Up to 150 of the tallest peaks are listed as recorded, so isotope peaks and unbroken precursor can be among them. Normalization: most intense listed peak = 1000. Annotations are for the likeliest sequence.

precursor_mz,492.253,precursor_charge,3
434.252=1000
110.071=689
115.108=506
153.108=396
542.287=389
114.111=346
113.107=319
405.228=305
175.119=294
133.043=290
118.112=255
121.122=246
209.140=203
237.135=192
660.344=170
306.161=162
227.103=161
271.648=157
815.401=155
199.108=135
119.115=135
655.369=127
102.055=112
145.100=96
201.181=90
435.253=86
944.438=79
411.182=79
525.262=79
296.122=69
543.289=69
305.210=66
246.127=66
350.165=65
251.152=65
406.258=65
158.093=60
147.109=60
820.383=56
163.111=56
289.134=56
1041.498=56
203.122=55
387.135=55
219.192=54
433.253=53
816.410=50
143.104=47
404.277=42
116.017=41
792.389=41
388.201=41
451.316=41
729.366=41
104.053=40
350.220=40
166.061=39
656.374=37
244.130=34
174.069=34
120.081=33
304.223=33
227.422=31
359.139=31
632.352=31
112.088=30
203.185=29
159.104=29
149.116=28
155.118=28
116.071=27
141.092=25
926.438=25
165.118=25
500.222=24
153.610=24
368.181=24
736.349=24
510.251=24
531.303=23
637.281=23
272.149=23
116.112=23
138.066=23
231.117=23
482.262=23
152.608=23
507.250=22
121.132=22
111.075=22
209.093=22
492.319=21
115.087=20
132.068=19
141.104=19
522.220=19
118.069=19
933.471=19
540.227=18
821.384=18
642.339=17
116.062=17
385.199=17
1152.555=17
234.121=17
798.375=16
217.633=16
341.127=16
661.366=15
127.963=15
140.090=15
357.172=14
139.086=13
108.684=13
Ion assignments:
y1+ 175.12
y2+ 306.16
y3+ 405.23
y4+ 542.29
y4++ 271.65
y5+ 655.37
y6+ 815.40
y7+ 944.44
y8+ 1041.50
b1+ 434.25
b2+ 531.30
b3+ 660.34
b4+ 820.38
b5+ 933.47
y1-NH3+ 158.09
y2-NH3+ 289.13
y3-NH3+ 388.20
y4-NH3+ 525.26
y6-NH3+ 798.38
y7-H2O+ 926.44
b3-H2O+ 642.34
a1+ 406.26
a3+ 632.35
a4+ 792.39
int. PE-CO 199.11
int. VM-CO 203.12
int. PE-H2O 209.09
int. HV-CO 209.14
int. PE 227.10
int. VM 231.12
int. HV 237.14
int. IH 251.15
int. IHV 350.22
int. PEC(+57.02) 387.14
int. C(+57.02)IH 411.18
int. C(+57.02)IHV 510.25
int. EC(+57.02)IH 540.23
int. PEC(+57.02)IH 637.28
int. PEC(+57.02)IHV 736.35
imm. E 102.06
imm. M 104.05
imm. H 110.07
imm. R-NH3 112.09
imm. C(cam) 133.04
tag ion 305.21
tag reporter 113.11
tag reporter 114.11
tag reporter 115.11
tag reporter 116.11
tag reporter 118.11
tag reporter 119.12
tag reporter 121.12
imm. H M+1 111.08
y4++ M+1 272.15
b1+ M+1 435.25
y4+ M+1 543.29
y5+ M+1 656.37
y6+ M+1 816.41
b4+ M+1 821.38
Candidate: (+304.21)-EPEC(+57.02)IHVMR - 99%
Mods: an iTRAQ 8-plex tag on the N-terminus and carbamidomethylation on C4 | Explained intensity: 79% | Backbone bonds with an ion: 8 of 8 | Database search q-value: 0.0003 | Order not fixed by the main ion series: none

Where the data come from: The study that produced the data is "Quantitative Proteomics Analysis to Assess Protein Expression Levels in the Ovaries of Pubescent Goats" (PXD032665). The specimen is from Capra hircus. Experimental condition: strain: Anhui white goat; material: ovary; itraq mix: prepubertal and pubertal ovaries. Proteins were digested with trypsin. Acquired on Q Exactive HF.